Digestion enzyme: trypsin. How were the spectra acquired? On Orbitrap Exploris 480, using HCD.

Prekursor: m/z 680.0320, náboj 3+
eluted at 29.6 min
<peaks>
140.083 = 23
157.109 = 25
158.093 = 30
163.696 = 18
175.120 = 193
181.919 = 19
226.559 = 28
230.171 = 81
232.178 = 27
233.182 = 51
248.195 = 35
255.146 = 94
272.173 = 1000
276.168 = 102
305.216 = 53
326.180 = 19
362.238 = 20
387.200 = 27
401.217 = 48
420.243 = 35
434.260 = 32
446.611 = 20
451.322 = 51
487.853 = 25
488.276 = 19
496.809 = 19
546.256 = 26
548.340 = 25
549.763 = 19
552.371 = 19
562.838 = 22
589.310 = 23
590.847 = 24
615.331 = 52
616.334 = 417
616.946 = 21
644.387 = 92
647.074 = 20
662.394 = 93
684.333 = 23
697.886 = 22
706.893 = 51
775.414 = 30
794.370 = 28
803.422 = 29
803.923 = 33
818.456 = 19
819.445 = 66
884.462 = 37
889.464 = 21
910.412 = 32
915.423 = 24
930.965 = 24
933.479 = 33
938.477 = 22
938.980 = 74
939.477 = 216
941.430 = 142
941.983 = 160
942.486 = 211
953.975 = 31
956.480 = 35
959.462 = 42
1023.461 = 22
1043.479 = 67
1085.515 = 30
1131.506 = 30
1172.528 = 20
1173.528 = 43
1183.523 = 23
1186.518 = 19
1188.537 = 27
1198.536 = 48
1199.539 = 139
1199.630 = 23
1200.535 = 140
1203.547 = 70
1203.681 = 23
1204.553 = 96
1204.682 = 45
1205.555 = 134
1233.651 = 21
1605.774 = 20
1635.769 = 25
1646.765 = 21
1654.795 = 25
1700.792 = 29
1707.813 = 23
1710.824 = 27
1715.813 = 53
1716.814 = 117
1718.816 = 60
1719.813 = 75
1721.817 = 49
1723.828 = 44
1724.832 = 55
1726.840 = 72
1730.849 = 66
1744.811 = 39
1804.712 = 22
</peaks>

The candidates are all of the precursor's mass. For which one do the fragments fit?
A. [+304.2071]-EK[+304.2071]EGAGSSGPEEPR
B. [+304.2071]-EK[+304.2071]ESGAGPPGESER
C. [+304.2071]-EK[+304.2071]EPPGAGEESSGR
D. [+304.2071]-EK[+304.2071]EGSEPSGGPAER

Option: A; peptide: [+304.2071]-EK[+304.2071]EGAGSSGPEEPR.

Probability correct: 99%
Fragment matches:
ion	m/z
y1-H2O	157.109
y1-NH3	158.093
y1	175.120
y2-NH3	255.146
y2	272.173
whole tag	305.216
y3	401.217
b1	434.260
b6++	590.847
y6	684.333
b11++	819.445
y9	915.423
y11	1043.479
y12	1172.528